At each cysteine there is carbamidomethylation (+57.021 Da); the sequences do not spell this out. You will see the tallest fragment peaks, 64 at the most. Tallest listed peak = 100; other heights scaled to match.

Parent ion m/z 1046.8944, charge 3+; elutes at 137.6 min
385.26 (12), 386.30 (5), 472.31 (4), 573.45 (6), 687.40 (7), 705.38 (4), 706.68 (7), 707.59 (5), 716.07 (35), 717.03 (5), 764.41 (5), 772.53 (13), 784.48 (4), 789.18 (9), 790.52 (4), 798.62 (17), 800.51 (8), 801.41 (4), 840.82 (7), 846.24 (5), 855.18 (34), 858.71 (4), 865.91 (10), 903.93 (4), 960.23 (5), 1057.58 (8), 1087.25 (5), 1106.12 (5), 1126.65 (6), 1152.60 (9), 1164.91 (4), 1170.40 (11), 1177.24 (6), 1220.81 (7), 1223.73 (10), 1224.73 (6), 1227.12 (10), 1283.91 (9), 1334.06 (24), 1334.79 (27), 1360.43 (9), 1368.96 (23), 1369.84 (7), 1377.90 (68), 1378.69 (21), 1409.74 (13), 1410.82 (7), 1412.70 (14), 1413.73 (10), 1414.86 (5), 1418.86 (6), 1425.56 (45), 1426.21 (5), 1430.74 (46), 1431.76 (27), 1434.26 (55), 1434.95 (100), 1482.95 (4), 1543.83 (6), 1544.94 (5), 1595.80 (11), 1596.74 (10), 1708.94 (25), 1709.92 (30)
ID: ITELLTHSSGLAWWLPLYQEINTSLPR, 0.99
Matched intensity: 65%; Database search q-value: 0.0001; Order not shown by the fragments: I1-L11, P16-L17, Q19-E20
Fragment assignments:
385.26,y3
472.31,y4
573.45,y5
687.40,y6
705.38,b13^2+
716.07,y12^2+
772.53,y13^2+
790.52,b7-18
798.62,b14^2+
800.51,y7
801.41,y7 iso1
855.18,b15^2+
865.91,y14^2+
960.23,b17^2+
1057.58,y9
1152.60,b11
1170.40,b20^2+
1223.73,b12
1224.73,b12 iso1
1227.12,b21^2+
1283.91,b22^2+
1334.06,b23^2+
1368.96,b24-18^2+
1377.90,b24^2+
1409.74,b13
1410.82,b13 iso1
1412.70,y12-18
1430.74,y12
1431.76,y12 iso1
1434.26,b25^2+
1482.95,b26^2+
1543.83,y13
1544.94,y13 iso1
1595.80,b14
1596.74,b14 iso1
1708.94,b15
1709.92,b15 iso1

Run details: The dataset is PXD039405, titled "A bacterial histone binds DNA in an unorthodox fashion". Conditions of this sample: organism: Bdellovibrio bacteriovorus; material: cells; extract: sucrose gradient top fraction (soluble cytosolic proteins); method: LTQ Orbitrap Velos, CID, 120 min stepped gradient. The digestion used trypsin. Fragmentation used: CID. Fragment masses are of low resolution, good to about 0.5 m/z.